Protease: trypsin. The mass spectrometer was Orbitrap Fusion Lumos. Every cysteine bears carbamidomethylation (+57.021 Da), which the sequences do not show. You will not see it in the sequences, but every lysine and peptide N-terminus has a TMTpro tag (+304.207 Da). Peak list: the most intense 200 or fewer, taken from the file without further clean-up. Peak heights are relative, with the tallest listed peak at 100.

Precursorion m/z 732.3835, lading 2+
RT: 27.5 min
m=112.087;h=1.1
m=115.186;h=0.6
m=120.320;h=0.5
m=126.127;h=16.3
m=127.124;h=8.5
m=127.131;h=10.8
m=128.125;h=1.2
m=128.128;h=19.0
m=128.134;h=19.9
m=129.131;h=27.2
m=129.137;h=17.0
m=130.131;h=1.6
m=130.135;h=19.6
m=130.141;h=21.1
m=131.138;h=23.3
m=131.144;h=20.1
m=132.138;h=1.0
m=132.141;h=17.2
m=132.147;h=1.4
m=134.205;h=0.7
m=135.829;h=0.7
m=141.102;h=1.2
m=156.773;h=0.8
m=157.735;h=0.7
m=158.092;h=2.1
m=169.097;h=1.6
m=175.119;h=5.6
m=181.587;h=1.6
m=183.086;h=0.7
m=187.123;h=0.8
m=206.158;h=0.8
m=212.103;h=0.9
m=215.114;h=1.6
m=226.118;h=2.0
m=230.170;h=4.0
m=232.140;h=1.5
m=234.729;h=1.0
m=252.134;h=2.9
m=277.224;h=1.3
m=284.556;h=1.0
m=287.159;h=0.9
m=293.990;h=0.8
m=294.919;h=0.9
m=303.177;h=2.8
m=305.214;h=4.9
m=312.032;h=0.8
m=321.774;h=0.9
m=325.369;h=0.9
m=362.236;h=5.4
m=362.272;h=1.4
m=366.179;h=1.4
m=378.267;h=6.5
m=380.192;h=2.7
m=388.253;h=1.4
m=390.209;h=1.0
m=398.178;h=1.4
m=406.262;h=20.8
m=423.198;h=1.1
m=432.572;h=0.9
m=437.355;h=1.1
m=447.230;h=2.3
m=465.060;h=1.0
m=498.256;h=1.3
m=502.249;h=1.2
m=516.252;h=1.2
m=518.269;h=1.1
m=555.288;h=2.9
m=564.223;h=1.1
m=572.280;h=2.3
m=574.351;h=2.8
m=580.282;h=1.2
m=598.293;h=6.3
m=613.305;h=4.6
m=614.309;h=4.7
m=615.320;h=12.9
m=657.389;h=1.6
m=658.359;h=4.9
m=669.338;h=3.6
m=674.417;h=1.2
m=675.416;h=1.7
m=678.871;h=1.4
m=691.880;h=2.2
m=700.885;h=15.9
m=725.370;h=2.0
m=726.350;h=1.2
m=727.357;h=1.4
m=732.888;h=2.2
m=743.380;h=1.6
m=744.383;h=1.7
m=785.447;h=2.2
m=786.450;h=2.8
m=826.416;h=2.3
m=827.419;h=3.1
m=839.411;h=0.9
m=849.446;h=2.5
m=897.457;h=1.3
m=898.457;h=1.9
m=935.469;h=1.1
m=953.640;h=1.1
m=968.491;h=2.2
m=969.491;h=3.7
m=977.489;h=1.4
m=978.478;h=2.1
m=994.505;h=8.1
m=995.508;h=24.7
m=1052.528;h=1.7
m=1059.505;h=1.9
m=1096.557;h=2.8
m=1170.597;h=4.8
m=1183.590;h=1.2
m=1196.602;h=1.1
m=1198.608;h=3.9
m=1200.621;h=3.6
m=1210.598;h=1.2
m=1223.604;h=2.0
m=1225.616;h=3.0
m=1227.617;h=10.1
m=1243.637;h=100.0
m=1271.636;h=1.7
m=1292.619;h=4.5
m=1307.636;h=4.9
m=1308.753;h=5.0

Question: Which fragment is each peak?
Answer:
175.119  y1
232.140  y2
303.177  y3
390.209  y4
447.230  y5
518.269  y6
615.320  y7
743.380  y8
406.262  b1
574.351  b3
849.446  b5
158.092  y1-NH3
215.114  y2-NH3
598.293  y7-NH3
725.370  y8-H2O
726.350  y8-NH3
826.416  y9-CH4SO
897.457  y10-CH4SO
994.505  y11-CH4SO
657.389  b4-CH4SO
785.447  b5-CH4SO
1271.636  b11-H2O
378.267  a1
226.118  int. PAG
112.087  immonium R-NH3
305.214  whole tag
126.127  reporter ion
127.124  reporter ion
127.131  reporter ion
128.125  reporter ion
128.128  reporter ion
128.134  reporter ion
129.131  reporter ion
129.137  reporter ion
130.131  reporter ion
130.135  reporter ion
130.141  reporter ion
131.138  reporter ion
131.144  reporter ion
132.138  reporter ion
132.141  reporter ion
132.147  reporter ion

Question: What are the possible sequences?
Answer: TPAM(+15.99)QPAGSAGR [99%]

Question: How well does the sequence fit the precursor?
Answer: By calculation the m/z is 732.3834, which means an error of +0.1 ppm.

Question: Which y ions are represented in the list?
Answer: y1, y2, y3, y4, y5, y6, y7 and y8.